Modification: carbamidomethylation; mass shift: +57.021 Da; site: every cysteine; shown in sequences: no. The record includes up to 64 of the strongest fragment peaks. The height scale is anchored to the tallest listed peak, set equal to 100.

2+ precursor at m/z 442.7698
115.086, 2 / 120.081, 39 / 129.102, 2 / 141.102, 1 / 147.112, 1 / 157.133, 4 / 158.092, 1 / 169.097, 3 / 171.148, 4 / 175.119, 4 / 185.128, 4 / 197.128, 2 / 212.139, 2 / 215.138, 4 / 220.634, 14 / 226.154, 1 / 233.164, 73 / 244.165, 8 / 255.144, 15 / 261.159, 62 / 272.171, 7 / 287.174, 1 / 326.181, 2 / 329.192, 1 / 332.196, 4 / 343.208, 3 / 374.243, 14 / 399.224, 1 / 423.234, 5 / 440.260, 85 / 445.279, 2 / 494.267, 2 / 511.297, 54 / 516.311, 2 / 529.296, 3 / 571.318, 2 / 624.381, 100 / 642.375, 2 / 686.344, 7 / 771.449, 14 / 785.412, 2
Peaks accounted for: y1 = 175.119, y2 = 272.171, y3 = 343.208, y4 = 440.260, y4(2+) = 220.634, y5 = 511.297, y6 = 624.381, y7 = 771.449, b2 = 261.159, b3 = 374.243, b4 = 445.279, y1-NH3 = 158.092, y2-NH3 = 255.144, y3-NH3 = 326.181, y4-NH3 = 423.234, y5-NH3 = 494.267, a2 = 233.164, int. AP-CO = 141.102, int. LA-CO = 157.133, int. AP = 169.097, int. LA = 185.128, int. FLA = 332.196, F immonium = 120.081
Best match: LFLAPAPR (almost certain)
PTMs: none | Molecular formula: C43H69N11O9 | Calculated mass: 883.5280 Da | Matched intensity: 92% | Backbone bonds with an ion: 7 of 7 | Protein match: ER membrane protein complex subunit 9 (EMC9, Q9Y3B6) | Position in protein: 29-36 | Taxon: Homo sapiens | Measured neutral mass: 883.525 Da | Residues whose order the peaks leave open: none

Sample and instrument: Species sampled: Homo sapiens. Frag. method: HCD.